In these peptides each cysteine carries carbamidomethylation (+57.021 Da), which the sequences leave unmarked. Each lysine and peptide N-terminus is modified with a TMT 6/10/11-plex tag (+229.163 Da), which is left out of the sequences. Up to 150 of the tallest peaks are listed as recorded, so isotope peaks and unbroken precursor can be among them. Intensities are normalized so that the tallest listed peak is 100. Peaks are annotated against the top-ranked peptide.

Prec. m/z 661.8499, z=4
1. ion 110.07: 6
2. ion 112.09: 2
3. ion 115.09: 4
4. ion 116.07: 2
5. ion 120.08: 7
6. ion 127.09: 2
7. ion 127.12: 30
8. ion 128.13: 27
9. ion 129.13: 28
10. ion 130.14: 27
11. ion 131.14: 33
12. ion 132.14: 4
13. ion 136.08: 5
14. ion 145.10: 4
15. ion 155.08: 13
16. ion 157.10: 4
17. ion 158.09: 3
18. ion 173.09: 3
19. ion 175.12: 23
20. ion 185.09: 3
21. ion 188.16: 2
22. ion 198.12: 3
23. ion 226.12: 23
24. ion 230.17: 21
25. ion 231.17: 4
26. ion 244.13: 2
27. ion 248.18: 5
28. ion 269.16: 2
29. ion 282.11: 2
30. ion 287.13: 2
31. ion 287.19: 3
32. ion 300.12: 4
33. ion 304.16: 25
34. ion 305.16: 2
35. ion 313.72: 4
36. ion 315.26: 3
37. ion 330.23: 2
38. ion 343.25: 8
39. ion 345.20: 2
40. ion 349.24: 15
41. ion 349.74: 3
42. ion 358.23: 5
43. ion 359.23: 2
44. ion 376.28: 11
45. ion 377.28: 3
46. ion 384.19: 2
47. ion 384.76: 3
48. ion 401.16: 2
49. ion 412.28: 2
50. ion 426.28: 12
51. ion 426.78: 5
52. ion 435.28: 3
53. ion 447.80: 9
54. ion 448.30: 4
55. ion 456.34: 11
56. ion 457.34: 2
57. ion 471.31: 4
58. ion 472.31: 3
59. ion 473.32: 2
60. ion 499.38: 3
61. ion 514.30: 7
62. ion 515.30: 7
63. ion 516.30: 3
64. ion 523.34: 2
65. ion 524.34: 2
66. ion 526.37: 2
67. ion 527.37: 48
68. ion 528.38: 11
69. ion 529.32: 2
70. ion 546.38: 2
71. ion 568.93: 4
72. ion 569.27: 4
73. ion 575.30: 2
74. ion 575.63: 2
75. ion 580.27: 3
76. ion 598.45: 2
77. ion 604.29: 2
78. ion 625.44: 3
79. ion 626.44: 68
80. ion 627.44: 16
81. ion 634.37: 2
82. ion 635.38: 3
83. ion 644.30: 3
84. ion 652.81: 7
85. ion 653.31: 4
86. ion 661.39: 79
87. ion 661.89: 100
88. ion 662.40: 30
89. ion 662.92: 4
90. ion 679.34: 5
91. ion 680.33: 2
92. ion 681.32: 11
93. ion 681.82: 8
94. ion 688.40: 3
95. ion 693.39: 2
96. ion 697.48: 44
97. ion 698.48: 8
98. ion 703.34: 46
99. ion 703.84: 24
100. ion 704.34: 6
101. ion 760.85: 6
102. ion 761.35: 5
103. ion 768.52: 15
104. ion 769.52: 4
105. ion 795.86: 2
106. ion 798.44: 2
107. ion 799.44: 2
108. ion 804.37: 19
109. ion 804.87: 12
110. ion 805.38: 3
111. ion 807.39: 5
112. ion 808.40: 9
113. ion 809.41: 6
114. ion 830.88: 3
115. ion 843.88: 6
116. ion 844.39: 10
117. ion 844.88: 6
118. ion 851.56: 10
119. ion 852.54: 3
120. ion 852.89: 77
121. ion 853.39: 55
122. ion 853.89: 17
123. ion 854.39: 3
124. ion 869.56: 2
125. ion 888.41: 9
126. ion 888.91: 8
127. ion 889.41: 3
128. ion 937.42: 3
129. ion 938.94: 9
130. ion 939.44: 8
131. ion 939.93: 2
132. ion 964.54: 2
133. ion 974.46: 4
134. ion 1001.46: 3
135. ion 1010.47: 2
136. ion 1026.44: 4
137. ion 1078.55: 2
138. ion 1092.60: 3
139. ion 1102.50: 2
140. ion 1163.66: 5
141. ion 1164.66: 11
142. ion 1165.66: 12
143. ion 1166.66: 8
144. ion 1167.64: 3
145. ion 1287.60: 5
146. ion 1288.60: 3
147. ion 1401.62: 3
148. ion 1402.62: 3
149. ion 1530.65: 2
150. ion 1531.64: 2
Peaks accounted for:
y1 +R	175.12
y2 +E	304.16
y4 +FE	580.27
y5 +V	679.34
y7 +EE	937.42
y9^2+ +NR	604.29
y11^2+ +TP	703.34
y12^2+ +D	760.85
y13^2+ +S	804.37
y14^2+ +P	852.89
y14^3+	568.93
y15^2+ +A	888.41
y16^2+ +T	938.94
y17^2+ +A	974.46
b1 +L	343.25
b2 +L	456.34
b3 +A	527.37
b4 +V	626.44
b5 +A	697.48
b6 +A	768.52
b7 +T	869.56
y1-NH3	158.09
y2-NH3	287.13
y10-NH3	1287.60
y10-NH3^2+	644.30
y13-NH3^2+	795.86
y14-H2O^2+	843.88
y14-NH3^2+	844.39
y18-NH3^2+	1001.46
a1	315.26
a3	499.38
a4	598.45
internal AT-CO	145.10
internal AT-H2O	155.08
internal PS-CO	157.10
internal AT	173.09
internal PS	185.09
internal AAT-H2O	226.12
internal AAT	244.13
internal PSD-H2O	282.11
internal PSD	300.12
internal PSDT	401.16
immonium R-NH3	112.09
immonium F	120.08
tag ion	230.17
reporter ion	127.12
reporter ion	128.13
reporter ion	129.13
reporter ion	130.14
reporter ion	131.14
reporter ion M+1	132.14
tag ion M+1	231.17
y2 M+1	305.16
b2 M+1	457.34
b3 M+1	528.38
y14^3+ M+1	569.27
b4 M+1	627.44
y5 M+1	680.33
b5 M+1	698.48
y11^2+ M+1	703.84
y11^2+ M+2	704.34
y12^2+ M+1	761.35
b6 M+1	769.52
y13^2+ M+1	804.87
y13^2+ M+2	805.38
y14-NH3^2+ M+1	844.88
y14^2+ M+1	853.39
y14^2+ M+2	853.89
y14^2+ M+3	854.39
y15^2+ M+1	888.91
y16^2+ M+1	939.44
y16^2+ M+2	939.93
y10-NH3 M+1	1288.60
Best hit: LLAVAATAPSDTPNREEVFEER (99%)
Mass error: -0.1 ppm
Share of listed intensity explained: 64%
Bonds covered: 17 of 21
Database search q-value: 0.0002
Source protein: Vinculin (VCL, P12003)
Protein positions: 608-629
Protein's organism: Gallus gallus
Observed mass: 2643.370 Da
Order taken from the database: T12-P13, N14-R15, F19-E20

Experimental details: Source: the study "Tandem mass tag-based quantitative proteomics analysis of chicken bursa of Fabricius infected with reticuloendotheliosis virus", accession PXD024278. Origin (species): Gallus gallus. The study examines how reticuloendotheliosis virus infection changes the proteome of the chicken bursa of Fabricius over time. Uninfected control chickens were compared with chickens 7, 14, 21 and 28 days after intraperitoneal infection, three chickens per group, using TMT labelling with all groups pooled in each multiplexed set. Sample conditions: strain: specific-pathogen-free chicken; material: bursa of Fabricius; fraction: 5. Digestion: trypsin. Instrument used: Q Exactive Plus. Fragmentation used: HCD.